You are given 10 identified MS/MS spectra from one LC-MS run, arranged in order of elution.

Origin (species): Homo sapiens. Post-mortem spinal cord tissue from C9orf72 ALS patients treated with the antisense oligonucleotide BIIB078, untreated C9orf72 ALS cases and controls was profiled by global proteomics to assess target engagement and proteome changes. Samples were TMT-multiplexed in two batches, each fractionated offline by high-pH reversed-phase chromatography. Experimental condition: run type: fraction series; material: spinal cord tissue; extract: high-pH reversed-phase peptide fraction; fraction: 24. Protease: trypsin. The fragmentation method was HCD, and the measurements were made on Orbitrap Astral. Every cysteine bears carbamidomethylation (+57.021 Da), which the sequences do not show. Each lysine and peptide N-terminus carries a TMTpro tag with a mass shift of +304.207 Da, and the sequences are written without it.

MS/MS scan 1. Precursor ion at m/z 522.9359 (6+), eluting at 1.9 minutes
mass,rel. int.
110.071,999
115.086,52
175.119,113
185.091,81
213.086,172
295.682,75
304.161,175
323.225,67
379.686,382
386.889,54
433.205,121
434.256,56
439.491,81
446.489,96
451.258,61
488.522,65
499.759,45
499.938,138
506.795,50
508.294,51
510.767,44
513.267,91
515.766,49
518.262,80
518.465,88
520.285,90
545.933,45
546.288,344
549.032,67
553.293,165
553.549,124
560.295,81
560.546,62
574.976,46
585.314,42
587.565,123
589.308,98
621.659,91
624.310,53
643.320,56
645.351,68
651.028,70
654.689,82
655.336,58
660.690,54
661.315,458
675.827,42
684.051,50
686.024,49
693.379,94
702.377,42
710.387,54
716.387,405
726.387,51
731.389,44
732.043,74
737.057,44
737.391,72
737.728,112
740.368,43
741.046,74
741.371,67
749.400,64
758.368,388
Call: ERPVDREPVDREPVVCHPDLEER
Assignment confidence: 99%
Runners-up: none close
Chemical formula: C126[13C]7H215N39[15N]2O44S; Monoisotopic mass: 3131.5743 Da; Organism: Homo sapiens; Order not fixed by the main ion series: P3-D5, R6-D10, R11-E12, P13-V15, C16-H17
Assigned peaks: [(110.071, "H immonium"), (175.119, "y(1)"), (185.091, "int PD-CO"), (213.086, "int PD"), (295.682, "b(2)++"), (304.161, "y(2)"), (379.686, "y(6)++"), (433.205, "y(3)"), (434.256, "b(1)"), (451.258, "b(5)++"), (499.938, "b(10)+++"), (545.933, "y(13)+++"), (546.288, "y(4)"), (585.314, "b(7)-NH3++"), (661.315, "y(5)"), (675.827, "y(11)++"), (693.379, "b(15)+++"), (749.400, "b(10)++"), (758.368, "y(6)")]

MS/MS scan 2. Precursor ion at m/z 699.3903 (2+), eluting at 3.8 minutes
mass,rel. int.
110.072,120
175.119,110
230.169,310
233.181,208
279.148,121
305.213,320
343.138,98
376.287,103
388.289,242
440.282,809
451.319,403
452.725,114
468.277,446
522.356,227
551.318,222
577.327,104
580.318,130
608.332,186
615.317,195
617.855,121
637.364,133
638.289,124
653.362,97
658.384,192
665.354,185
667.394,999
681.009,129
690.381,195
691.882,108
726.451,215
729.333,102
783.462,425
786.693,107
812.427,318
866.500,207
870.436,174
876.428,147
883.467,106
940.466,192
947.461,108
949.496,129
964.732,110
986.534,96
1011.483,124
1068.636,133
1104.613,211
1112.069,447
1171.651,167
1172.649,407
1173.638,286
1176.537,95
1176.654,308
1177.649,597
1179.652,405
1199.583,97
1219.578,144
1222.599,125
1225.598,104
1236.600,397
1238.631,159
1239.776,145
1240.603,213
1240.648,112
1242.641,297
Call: YM[Oxidation]GGFAK
Assignment confidence: 98%
Runners-up: none close
Chemical formula: C52[13C]14H102N10[15N]4O16S; Monoisotopic mass: 1396.7670 Da; Organism: Homo sapiens; Order not fixed by the main ion series: G4-F5
Assigned peaks: [(305.213, "cleaved tag"), (440.282, "a(1)"), (451.319, "y(1)"), (468.277, "b(1)"), (522.356, "y(2)"), (551.318, "b(2)-CH4SO"), (608.332, "b(3)-CH4SO"), (615.317, "b(2)"), (665.354, "b(4)-CH4SO"), (667.394, "parent-CH4SO++"), (690.381, "parent-H2O++"), (726.451, "y(4)"), (783.462, "y(5)"), (812.427, "b(5)-CH4SO"), (866.500, "y(6)-CH4SO"), (876.428, "b(5)"), (883.467, "b(6)-CH4SO"), (947.461, "b(6)")]

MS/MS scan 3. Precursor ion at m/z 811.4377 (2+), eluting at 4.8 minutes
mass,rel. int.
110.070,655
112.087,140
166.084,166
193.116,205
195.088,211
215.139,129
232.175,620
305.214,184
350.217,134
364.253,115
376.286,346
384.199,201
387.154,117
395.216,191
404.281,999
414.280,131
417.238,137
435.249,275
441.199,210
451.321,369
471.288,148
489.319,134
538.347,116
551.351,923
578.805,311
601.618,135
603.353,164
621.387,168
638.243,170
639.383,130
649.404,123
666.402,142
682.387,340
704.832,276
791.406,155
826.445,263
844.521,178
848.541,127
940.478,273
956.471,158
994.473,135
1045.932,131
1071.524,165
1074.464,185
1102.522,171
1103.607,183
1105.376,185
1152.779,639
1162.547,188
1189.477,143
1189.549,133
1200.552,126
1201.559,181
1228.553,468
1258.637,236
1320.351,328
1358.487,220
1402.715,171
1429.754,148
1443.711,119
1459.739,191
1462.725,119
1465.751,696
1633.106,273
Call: VFMNCQSK
Assignment confidence: 99%
Runners-up: none close
Chemical formula: C58[13C]14H118N14[15N]4O19S2; Monoisotopic mass: 1620.8613 Da; Organism: Homo sapiens; Order not fixed by the main ion series: none
Assigned peaks: [(305.214, "cleaved tag"), (376.286, "a(1)"), (404.281, "b(1)"), (451.321, "y(1)"), (538.347, "y(2)"), (551.351, "b(2)"), (666.402, "y(3)"), (682.387, "b(3)"), (826.445, "y(4)"), (940.478, "y(5)"), (956.471, "b(5)"), (1071.524, "y(6)"), (1201.559, "y(7)-NH3")]

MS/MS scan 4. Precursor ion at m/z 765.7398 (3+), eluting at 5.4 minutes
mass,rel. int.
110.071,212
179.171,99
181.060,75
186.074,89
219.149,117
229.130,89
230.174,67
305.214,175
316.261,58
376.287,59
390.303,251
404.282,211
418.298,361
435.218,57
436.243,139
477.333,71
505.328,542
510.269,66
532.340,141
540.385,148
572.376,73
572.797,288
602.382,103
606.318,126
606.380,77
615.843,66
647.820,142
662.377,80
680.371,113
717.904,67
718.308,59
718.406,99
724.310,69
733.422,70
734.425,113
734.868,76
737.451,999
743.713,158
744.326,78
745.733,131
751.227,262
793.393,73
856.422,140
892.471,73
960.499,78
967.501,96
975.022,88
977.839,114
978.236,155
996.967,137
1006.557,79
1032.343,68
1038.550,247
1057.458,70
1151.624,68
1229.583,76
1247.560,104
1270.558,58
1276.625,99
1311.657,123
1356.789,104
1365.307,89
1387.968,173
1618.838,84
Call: INMAHLCIAGSHAVNGVAR
Assignment confidence: 90%
Runners-up: none close
Chemical formula: C91[13C]7H164N30[15N]2O27S2; Monoisotopic mass: 2294.2061 Da; Order not fixed by the main ion series: M3-A4, G10-R19
Assigned peaks: [(110.071, "H immonium"), (229.130, "y(2)-NH3"), (305.214, "cleaved tag"), (390.303, "a(1)"), (418.298, "b(1)"), (436.243, "b(5)++"), (532.340, "b(2)"), (572.797, "b(7)++"), (647.820, "y(13)-NH3++"), (734.425, "b(4)"), (892.471, "y(9)-H2O"), (967.501, "y(10)"), (1038.550, "y(11)"), (1151.624, "y(12)"), (1311.657, "y(13)")]

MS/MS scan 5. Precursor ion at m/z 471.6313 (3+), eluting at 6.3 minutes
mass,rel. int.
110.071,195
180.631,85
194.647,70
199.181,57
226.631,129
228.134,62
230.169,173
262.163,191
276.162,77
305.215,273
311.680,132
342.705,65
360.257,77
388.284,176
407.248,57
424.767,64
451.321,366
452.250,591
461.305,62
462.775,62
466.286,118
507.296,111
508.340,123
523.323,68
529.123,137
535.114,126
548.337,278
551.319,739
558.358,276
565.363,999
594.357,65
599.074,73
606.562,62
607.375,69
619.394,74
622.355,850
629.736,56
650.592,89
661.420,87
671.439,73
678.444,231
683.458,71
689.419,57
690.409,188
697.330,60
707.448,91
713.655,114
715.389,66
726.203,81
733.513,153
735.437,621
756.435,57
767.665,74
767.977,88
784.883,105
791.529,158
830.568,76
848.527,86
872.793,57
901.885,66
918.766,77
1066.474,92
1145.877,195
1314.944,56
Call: M[Oxidation]VALLNK
Assignment confidence: 99%
Runners-up: none close
Chemical formula: C51[13C]14H115N11[15N]4O16S; Monoisotopic mass: 1411.8718 Da; Organism: Homo sapiens; Order not fixed by the main ion series: none
Assigned peaks: [(228.134, "int LN"), (305.215, "cleaved tag"), (451.321, "y(1)"), (452.250, "b(1)"), (523.323, "a(2)"), (548.337, "y(2)-NH3"), (551.319, "b(2)"), (558.358, "b(3)-CH4SO"), (565.363, "y(2)"), (594.357, "a(3)"), (622.355, "b(3)"), (661.420, "y(3)-NH3"), (671.439, "b(4)-CH4SO"), (678.444, "y(3)"), (707.448, "a(4)"), (735.437, "b(4)"), (791.529, "y(4)"), (848.527, "b(5)")]

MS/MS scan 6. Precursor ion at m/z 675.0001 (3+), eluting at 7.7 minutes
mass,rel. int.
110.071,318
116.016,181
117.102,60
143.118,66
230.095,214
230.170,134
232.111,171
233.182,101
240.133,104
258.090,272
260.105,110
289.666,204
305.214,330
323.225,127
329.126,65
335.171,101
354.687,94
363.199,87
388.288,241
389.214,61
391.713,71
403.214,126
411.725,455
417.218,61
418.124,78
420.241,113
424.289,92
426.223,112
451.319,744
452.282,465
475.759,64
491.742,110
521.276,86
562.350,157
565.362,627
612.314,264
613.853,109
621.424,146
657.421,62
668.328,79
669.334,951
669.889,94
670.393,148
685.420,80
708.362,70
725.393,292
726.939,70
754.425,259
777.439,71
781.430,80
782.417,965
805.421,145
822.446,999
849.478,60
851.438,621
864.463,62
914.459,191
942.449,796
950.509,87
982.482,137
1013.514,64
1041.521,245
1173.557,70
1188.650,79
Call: FCGLCVCPCNK
Assignment confidence: 99%
Runners-up: none close
Chemical formula: C73[13C]14H141N19[15N]4O23S4; Monoisotopic mass: 2021.9805 Da; Organism: Homo sapiens; Order not fixed by the main ion series: none
Assigned peaks: [(230.095, "int CP-CO"), (232.111, "int CV-CO"), (258.090, "int CP"), (260.105, "int CV"), (305.214, "cleaved tag"), (354.687, "y(3)-NH3++"), (363.199, "y(3)++"), (403.214, "y(4)-NH3++"), (411.725, "y(4)++"), (418.124, "int CPC"), (424.289, "a(1)"), (451.319, "y(1)"), (452.282, "b(1)"), (491.742, "y(5)++"), (565.362, "y(2)"), (612.314, "b(2)"), (669.334, "b(3)"), (708.362, "y(3)-NH3"), (725.393, "y(3)"), (754.425, "a(4)"), (782.417, "b(4)"), (805.421, "y(4)-NH3"), (822.446, "y(4)"), (914.459, "a(5)"), (942.449, "b(5)"), (982.482, "y(5)"), (1041.521, "b(6)")]

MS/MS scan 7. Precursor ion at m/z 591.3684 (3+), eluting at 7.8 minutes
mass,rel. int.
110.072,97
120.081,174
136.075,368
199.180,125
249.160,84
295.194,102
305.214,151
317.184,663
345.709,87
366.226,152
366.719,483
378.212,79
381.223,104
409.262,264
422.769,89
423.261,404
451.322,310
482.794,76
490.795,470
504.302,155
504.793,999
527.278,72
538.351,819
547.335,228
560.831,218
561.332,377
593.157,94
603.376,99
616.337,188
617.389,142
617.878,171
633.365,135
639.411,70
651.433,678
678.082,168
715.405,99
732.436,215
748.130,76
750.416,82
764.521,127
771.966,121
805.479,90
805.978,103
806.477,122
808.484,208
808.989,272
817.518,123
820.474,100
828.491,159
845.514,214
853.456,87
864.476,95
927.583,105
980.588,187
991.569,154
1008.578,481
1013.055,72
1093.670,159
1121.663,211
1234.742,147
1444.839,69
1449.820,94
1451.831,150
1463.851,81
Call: RGDVIYILSK
Assignment confidence: 99%
Runners-up: none close
Chemical formula: C69[13C]14H140N16[15N]4O21; Monoisotopic mass: 1771.0853 Da; Organism: Homo sapiens; Order not fixed by the main ion series: R1-D3
Assigned peaks: [(136.075, "Y immonium"), (305.214, "cleaved tag"), (317.184, "b(3)++"), (366.719, "b(4)++"), (423.261, "b(5)++"), (451.322, "y(1)"), (504.793, "b(6)++"), (538.351, "y(2)"), (561.332, "b(7)++"), (616.337, "b(3)-NH3"), (617.878, "b(8)++"), (633.365, "b(3)"), (651.433, "y(3)"), (715.405, "b(4)-NH3"), (732.436, "b(4)"), (764.521, "y(4)"), (817.518, "a(5)"), (828.491, "b(5)-NH3"), (845.514, "b(5)"), (927.583, "y(5)"), (980.588, "a(6)"), (1008.578, "b(6)"), (1093.670, "a(7)"), (1121.663, "b(7)"), (1234.742, "b(8)")]

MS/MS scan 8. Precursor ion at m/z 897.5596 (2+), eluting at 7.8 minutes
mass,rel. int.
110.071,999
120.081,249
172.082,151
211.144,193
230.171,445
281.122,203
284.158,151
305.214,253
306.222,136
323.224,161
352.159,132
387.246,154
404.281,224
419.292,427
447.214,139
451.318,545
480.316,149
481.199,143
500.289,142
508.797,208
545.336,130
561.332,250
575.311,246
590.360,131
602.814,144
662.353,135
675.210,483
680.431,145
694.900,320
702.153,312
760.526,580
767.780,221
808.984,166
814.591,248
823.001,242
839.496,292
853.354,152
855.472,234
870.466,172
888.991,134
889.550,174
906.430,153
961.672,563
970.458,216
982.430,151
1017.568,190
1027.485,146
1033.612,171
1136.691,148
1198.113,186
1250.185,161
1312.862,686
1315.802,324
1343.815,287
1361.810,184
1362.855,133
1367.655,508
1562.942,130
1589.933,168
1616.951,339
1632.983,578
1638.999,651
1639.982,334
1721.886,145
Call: REFPTVPLVK
Assignment confidence: 90%
Runners-up: none close
Chemical formula: C72[13C]14H142N16[15N]4O20; Monoisotopic mass: 1793.1060 Da; Organism: Homo sapiens; Order not fixed by the main ion series: R1-E2, F3-V6, P7-V9
Assigned peaks: [(120.081, "F immonium"), (305.214, "cleaved tag"), (451.318, "y(1)"), (508.797, "b(6)-H2O++"), (590.360, "b(2)"), (760.526, "y(4)"), (1017.568, "b(6)-NH3"), (1315.802, "y(9)-H2O"), (1343.815, "b(9)")]

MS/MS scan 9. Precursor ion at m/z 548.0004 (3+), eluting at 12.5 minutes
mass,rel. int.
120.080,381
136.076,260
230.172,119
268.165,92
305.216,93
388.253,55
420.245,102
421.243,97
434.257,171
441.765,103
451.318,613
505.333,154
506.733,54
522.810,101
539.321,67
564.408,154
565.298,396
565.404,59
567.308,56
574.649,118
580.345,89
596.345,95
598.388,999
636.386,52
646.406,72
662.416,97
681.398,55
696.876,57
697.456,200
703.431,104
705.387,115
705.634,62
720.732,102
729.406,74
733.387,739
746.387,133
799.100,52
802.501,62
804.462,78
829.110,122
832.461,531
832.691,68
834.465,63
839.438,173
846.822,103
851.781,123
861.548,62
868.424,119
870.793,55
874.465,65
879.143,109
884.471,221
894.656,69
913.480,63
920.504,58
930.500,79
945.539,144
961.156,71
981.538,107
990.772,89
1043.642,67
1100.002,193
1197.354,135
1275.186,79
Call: EMPAVLVFK
Assignment confidence: 99%
Runners-up: none close
Chemical formula: C65[13C]14H130N12[15N]4O18S; Monoisotopic mass: 1640.9821 Da; Organism: Homo sapiens; Order not fixed by the main ion series: P3-A4
Assigned peaks: [(120.080, "F immonium"), (268.165, "int PAV"), (305.216, "cleaved tag"), (434.257, "b(1)"), (451.318, "y(1)"), (565.298, "b(2)"), (598.388, "y(2)"), (697.456, "y(3)"), (733.387, "b(4)"), (804.462, "a(5)"), (832.461, "b(5)"), (945.539, "b(6)")]

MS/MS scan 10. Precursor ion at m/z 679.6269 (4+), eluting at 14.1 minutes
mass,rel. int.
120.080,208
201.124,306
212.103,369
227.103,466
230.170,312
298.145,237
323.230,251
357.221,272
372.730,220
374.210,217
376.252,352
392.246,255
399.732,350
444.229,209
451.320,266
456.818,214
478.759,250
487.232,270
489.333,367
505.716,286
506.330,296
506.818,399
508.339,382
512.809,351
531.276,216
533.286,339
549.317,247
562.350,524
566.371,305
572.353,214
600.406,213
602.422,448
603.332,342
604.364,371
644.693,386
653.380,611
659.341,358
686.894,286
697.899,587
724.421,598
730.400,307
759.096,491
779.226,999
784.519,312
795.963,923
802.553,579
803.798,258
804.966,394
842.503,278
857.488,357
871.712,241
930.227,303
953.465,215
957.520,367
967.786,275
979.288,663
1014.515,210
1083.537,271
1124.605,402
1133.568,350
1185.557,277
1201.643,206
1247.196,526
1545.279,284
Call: AIILSINLCSPEFTQADSK
Assignment confidence: 90%
Runners-up: none close
Chemical formula: C108[13C]14H201N25[15N]4O37S; Monoisotopic mass: 2714.4810 Da; Organism: Homo sapiens; Order not fixed by the main ion series: L4-Q15, D17-S18
Assigned peaks: [(120.080, "F immonium"), (376.252, "b(1)"), (451.320, "y(1)"), (489.333, "b(2)"), (602.422, "b(3)"), (653.380, "y(3)"), (724.421, "y(4)"), (784.519, "b(5)-H2O")]